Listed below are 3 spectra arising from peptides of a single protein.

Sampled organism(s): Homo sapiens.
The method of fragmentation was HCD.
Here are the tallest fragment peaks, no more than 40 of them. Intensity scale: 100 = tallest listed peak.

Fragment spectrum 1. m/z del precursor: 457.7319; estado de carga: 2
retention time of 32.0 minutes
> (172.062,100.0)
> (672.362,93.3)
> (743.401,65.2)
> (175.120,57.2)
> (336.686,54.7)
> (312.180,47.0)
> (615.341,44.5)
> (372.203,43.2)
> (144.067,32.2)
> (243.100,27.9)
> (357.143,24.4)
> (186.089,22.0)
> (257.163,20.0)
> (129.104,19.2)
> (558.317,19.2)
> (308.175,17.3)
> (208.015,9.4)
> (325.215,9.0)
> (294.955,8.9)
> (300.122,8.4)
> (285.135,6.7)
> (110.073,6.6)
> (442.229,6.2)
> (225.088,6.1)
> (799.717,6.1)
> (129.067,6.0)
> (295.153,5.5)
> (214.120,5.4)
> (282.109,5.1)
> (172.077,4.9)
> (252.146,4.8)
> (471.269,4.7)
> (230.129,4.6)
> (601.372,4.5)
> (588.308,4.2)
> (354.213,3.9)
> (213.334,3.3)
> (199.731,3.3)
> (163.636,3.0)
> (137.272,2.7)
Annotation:
175.120 y1
312.180 y2
558.317 y4
615.341 y5
308.175 y5^2+
672.362 y6
336.686 y6^2+
743.401 y7
372.203 y7^2+
172.062 b1
243.100 b2
300.122 b3
357.143 b4
295.153 y2-17
225.088 b2-18
282.109 b3-18
144.067 a1
129.067 int(AG)
186.089 int(AGG)
214.120 int(GGV)
285.135 int(FH)
110.073 Imm-H
Match: (ac)-EAGGVFHR
Reliability: 99%
Lower-ranked matches: none found

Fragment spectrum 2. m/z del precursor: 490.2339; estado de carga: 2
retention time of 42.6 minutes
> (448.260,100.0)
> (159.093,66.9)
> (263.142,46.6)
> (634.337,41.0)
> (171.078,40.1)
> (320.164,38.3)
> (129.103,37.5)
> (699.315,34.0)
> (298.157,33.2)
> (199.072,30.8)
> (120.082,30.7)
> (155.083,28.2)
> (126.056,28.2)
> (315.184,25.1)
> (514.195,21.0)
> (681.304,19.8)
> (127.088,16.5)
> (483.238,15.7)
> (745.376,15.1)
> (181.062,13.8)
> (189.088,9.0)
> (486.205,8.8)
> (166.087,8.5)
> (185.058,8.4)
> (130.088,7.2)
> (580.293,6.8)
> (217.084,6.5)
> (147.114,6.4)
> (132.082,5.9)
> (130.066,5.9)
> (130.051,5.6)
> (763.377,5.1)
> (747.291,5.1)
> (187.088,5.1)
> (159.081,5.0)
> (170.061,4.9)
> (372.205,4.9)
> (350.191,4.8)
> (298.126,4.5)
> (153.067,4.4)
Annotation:
166.087 y1
263.142 y2
320.164 y3
448.260 y4
634.337 y5
763.377 y6
217.084 b2
745.376 y6-18
199.072 b2-18
514.195 b4-18
699.315 b6-18
189.088 a2
127.088 int(GP-28)
155.083 int(GP)
315.184 int(WK)
372.205 int(WKG)
120.082 Imm-F
159.093 Imm-W
Match: ESEWKGPF
Reliability: 99%
Lower-ranked matches: none found

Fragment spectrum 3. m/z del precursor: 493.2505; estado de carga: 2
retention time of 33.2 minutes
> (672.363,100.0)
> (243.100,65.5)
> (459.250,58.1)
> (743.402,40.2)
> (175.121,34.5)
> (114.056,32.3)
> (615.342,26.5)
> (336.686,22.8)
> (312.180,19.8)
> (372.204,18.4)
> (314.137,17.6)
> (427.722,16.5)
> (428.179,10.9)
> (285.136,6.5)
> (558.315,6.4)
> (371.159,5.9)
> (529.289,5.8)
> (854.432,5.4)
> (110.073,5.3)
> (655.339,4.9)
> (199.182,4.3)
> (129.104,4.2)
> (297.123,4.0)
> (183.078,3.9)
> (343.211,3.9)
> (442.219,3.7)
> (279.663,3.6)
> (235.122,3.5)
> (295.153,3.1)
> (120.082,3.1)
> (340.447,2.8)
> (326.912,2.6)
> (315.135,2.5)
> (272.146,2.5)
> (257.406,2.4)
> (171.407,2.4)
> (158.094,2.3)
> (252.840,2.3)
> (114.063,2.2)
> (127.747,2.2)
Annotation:
175.121 y1
312.180 y2
459.250 y3
558.315 y4
279.663 y4^2+
615.342 y5
672.363 y6
336.686 y6^2+
743.402 y7
372.204 y7^2+
114.056 b1
243.100 b2
314.137 b3
371.159 b4
428.179 b5
158.094 y1-17
295.153 y2-17
442.219 y3-17
655.339 y6-17
854.432 y8-18
427.722 y8-18^2+
285.136 int(FH)
315.135 int(EAGG)
110.073 Imm-H
120.082 Imm-F
Match: (ac)-AEAGGVFHR
Reliability: 99%
Lower-ranked matches: none found

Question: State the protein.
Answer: Serine/threonine-protein phosphatase CPPED1 (CPPED1, Q9BRF8).

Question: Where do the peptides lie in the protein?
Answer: AEAGGVFHR (4-12), EAGGVFHR (5-12), ESEWKGPF (26-33).

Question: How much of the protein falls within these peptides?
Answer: 17 of 314 residues covered (5%).